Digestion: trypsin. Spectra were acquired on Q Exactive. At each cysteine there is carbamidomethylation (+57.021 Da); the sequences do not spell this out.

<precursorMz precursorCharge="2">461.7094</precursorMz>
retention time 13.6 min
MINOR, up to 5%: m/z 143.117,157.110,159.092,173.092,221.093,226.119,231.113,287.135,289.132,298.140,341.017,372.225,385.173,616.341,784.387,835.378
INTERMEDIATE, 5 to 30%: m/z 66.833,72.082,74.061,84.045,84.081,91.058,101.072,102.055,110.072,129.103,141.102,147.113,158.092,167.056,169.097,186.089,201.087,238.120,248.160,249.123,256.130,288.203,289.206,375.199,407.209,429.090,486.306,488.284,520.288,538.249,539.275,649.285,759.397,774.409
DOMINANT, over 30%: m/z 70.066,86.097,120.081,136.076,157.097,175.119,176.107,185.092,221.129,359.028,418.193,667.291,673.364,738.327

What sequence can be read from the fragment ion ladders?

For the precursor at m/z 461.7094 in charge state 2+, the neutral mass is 921.404 Da.

y series, C-terminal end first, starting from the mass of water plus a proton (19.018):
y1 175.119: +156.101 = R
y3 407.209: +232.090 = a gap consistent with M + T
y4 538.249: +131.040 = M
y5 667.291: +129.042 = E
y6 738.327: +71.036 = A
y7 835.378: +97.051 = P
Remaining mass between the last y ion and MH+: 87.03 = S

The b series goes from the N-terminus, and its starting value is a proton (1.007):
b2 185.092: +184.085 = a gap consistent with P + S
b3 256.130: +71.038 = A
b4 385.173: +129.043 = E

The steps fix SPAEM[gap 232.090]R, where a mass stands for residues that they leave open.

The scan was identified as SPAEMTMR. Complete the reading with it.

TM weighs 232.088, for the gap of 232.090.
Total: 921.405 Da calculated, 921.404 Da from the precursor.

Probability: 99%
Fragment ions:
imm(P): 70.07
imm(T): 74.06
imm(E-H2O): 84.05
imm(E): 102.06
a2: 157.10
y1-H2O: 157.11
y1-NH3: 158.09
y1: 175.12
b2: 185.09
b3-H2O: 238.12
b3: 256.13
y2-NH3: 289.13
int(PAE): 298.14
b4: 385.17
y3: 407.21
y7++: 418.19
y4: 538.25
y5-H2O: 649.29
y5: 667.29
y6: 738.33
y7: 835.38